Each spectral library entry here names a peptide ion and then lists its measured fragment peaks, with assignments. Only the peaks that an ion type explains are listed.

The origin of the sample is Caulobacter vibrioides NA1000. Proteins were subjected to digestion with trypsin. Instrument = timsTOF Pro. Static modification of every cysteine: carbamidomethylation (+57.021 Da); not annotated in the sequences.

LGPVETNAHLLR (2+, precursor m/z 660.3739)
268.162	2 <b3>
383.194	3 <GPVE internal>
401.284	10 <y3>
468.255	2 <y8-H2O^2>
468.282	2 <a5>
477.261	9 <y8^2>
496.275	3 <b5>
518.283	2 <y9-NH3^2>
538.345	14 <y4>
566.312	6 <y10-H2O^2>
573.315	2 <b11^2>
595.320	4 <y11-NH3^2>
609.380	13 <y5>
706.391	2 <y6-NH3>
723.419	6 <y6>
806.465	2 <y7-H2O>
824.474	36 <y7>
935.498	4 <y8-H2O>
953.516	7 <y8>
1052.586	22 <y9>
1149.634	100 <y10>
1206.657	62 <y11>
Reliability: 0.99